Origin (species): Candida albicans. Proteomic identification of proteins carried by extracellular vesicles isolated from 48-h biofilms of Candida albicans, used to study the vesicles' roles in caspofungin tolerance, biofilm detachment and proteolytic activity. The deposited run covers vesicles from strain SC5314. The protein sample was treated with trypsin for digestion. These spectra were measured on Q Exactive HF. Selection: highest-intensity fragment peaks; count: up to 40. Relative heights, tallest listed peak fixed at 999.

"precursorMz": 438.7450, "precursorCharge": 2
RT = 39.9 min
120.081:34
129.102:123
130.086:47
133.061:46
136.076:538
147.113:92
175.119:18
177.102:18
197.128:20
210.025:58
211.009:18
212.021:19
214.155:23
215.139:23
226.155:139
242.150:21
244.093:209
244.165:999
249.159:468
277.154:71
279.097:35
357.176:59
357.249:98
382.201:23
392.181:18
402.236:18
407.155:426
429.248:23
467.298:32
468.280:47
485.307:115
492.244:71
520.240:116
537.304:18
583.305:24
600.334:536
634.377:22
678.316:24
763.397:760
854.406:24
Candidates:
* IYDQIPK (99%)
Mods: none
Formula: C41H65N9O12
Monoisotopic mass: 875.4753 Da
Intensity explained: 93%
Bond coverage: 6 of 6
From protein: Secreted hemophore CSA2 (CSA2, Q5A0X8)
Organism: Candida albicans
Precursor neutral mass: 875.475 Da
Order not fixed by the main ion series: none
What each peak is:
| m/z | ion |
|---|---|
| 129.102 | y1-H2O |
| 130.086 | y1-NH3 |
| 136.076 | immonium Y |
| 147.113 | y1 |
| 214.155 | internal QI-CO |
| 226.155 | y2-H2O |
| 242.150 | internal QI |
| 244.093 | internal DQ |
| 244.165 | y2 |
| 249.159 | a2 |
| 277.154 | b2 |
| 279.097 | internal YD |
| 357.176 | internal DQI |
| 357.249 | y3 |
| 382.201 | y6^2 |
| 392.181 | b3 |
| 407.155 | internal YDQ |
| 467.298 | y4-H2O |
| 468.280 | y4-NH3 |
| 485.307 | y4 |
| 492.244 | a4 |
| 520.240 | b4 |
| 583.305 | y5-NH3 |
| 600.334 | y5 |
| 763.397 | y6 |